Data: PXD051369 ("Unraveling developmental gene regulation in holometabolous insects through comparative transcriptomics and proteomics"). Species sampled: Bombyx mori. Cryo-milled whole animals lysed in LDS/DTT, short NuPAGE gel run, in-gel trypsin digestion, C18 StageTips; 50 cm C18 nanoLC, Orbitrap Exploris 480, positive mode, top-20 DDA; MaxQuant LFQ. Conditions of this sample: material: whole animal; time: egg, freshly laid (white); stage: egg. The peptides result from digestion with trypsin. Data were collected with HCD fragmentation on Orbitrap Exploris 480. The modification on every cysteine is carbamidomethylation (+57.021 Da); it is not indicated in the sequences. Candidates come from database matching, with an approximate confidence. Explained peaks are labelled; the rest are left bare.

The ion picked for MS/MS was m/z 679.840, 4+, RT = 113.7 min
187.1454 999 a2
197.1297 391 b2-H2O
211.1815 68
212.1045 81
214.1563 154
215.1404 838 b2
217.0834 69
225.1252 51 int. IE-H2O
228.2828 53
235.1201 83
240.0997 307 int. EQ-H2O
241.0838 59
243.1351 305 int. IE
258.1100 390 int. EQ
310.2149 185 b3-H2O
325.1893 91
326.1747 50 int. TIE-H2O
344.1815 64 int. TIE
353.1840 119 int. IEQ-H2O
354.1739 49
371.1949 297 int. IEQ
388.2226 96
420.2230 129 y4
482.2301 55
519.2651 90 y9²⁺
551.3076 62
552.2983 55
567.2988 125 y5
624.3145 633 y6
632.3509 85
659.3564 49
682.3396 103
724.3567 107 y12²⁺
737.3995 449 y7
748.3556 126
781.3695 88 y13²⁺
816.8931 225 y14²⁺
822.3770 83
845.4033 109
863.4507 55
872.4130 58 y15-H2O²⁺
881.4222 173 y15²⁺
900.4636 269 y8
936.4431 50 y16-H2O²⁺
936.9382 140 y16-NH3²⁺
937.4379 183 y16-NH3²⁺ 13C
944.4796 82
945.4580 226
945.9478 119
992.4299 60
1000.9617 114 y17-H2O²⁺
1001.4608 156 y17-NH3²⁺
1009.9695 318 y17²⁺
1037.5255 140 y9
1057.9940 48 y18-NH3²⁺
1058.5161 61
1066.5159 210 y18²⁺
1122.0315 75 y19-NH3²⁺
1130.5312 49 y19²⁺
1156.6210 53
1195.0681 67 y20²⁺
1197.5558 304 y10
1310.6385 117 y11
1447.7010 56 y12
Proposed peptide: LTIEQIEQEANHICHYLGFSSAR
Estimated confidence: firm, 99%
Molecular formula: C118H182N34O38S
Monoisotopic mass: 2715.3075 Da